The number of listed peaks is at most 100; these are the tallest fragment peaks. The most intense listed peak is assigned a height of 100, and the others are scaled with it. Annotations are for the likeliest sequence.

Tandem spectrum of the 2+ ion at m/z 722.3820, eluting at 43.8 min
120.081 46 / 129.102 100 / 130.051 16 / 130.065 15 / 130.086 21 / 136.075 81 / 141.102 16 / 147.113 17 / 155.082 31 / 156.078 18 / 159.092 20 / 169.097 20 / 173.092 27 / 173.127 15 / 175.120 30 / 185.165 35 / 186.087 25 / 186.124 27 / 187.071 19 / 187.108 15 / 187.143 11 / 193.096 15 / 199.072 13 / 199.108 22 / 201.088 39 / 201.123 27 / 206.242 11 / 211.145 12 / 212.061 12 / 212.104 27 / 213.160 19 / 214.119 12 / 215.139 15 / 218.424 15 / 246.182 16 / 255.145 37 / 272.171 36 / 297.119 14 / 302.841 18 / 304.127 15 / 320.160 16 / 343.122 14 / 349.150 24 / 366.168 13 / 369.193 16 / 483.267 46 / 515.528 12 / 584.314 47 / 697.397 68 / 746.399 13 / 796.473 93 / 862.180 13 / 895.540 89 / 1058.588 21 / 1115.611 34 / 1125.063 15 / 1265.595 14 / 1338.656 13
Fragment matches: 175.120 y1 +R, 272.171 y2 +P, 483.267 y4 +PN, 584.314 y5 +T, 697.397 y6 +I, 796.473 y7 +V, 895.540 y8 +V, 1058.588 y9 +Y, 1115.611 y10 +G, 201.088 b2 +AE, 255.145 y2-NH3, 369.193 y3-NH3, 173.092 a2, 185.165 internal VI-CO, 186.087 internal QG, 187.143 internal IT-CO, 199.108 internal TP, 212.104 internal PN, 213.160 internal VI, 215.139 internal IT, 320.160 internal GYV, 349.150 internal QGY, 136.075 imm. Y
Match: AEQGYVVITPNPR (confidence 99%)
Chemical formula: C64H102N18O20
Theoretical neutral mass: 1442.7518 Da
Precursor mass error: -1.6 ppm
Share of listed intensity explained: 56%
Observed mass: 1442.749 Da

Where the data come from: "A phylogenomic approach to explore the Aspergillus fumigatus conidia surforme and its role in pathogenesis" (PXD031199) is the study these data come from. Protein digestion was performed with trypsin. MS/MS acquired on Q Exactive HF.